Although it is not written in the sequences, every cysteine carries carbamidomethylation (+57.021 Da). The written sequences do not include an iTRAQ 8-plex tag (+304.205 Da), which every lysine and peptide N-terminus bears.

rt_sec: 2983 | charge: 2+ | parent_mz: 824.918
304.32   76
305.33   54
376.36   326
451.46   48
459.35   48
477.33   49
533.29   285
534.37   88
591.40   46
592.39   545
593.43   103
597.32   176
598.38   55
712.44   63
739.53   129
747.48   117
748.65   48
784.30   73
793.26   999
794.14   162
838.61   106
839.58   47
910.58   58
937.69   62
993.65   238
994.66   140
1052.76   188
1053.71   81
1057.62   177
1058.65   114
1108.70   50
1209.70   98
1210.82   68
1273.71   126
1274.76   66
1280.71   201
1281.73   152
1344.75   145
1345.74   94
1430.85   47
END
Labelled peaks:
- 597.32: y5
- 712.44: y6 +D
- 910.58: y8 +VV
- 1057.62: y9 +F
- 1273.71: y11 +TD
- 376.36: b1 +A
- 477.33: b2 +T
- 592.39: b3 +D
- 739.53: b4 +F
- 838.61: b5 +V
- 937.69: b6 +V
- 1052.76: b7 +D
- 459.35: b2-H2O
- 593.43: b3+i
- 598.38: y5+i
- 839.58: b5+i
- 1053.71: b7+i
- 1058.65: y9+i
- 1274.76: y11+i
Best match: ATDFVVDRAGM[+15.9949]F
Estimated confidence: confident, 99%
Mods: oxidation on M11 | Formula: C66[13C]7H113N18[15N]O22S | Intensity explained: 44% | Bond coverage: 7 of 11 | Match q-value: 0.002 | From protein: Isocitrate dehydrogenase [NADP], mitochondrial (Idh2, P56574) | Location: 181-192 | Neutral mass: 1647.821 Da

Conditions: Sample: Rattus rattus. Proteins were subjected to digestion with trypsin. Instrument: LTQ Orbitrap Velos; fragmentation: CID. Expect fragment mass errors of up to 0.5 m/z.